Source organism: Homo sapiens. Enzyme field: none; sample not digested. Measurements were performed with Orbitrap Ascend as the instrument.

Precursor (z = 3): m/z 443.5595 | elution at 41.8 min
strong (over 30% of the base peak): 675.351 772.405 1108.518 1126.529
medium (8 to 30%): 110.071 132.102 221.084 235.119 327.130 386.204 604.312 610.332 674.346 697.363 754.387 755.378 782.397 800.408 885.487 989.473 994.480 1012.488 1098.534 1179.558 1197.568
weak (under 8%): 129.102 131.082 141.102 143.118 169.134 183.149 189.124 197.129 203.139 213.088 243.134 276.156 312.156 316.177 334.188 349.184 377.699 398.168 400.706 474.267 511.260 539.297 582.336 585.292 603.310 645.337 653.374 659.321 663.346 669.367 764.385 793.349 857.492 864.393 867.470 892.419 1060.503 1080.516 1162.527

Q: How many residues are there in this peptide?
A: 12 residues long.

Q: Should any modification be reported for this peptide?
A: No, nothing to report.

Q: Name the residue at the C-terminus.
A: Leucine or isoleucine, L/I.

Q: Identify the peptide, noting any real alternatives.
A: HPVIESHPDNAL
Estimated probability: 99%

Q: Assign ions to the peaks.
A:
- b10, 1126.529
- b10-H2O, 1108.518
- y1, 132.102
- b11-H2O, 1179.558
- H immonium, 110.071
- b11, 1197.568
- b2, 235.119
- b7-H2O, 782.397
- b9, 1012.488
- internal PDN, 327.130
- a10, 1098.534
- b9-H2O, 994.480
- b7, 800.408
- b6, 663.346
- b3, 334.188
- internal PDNA, 398.168
- b3-H2O, 316.177
- b6-H2O, 645.337
- y8-H2O, 864.393
- y2, 203.139
- b7(2+), 400.706

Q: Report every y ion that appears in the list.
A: y1 and y2.

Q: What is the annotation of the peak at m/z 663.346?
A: The peak at m/z 663.346 belongs to b6, i.e. the first 6 residues (HPVIES), charge 1+.

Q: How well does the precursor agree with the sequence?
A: A theoretical m/z of 443.5580 puts the error at +3.5 ppm.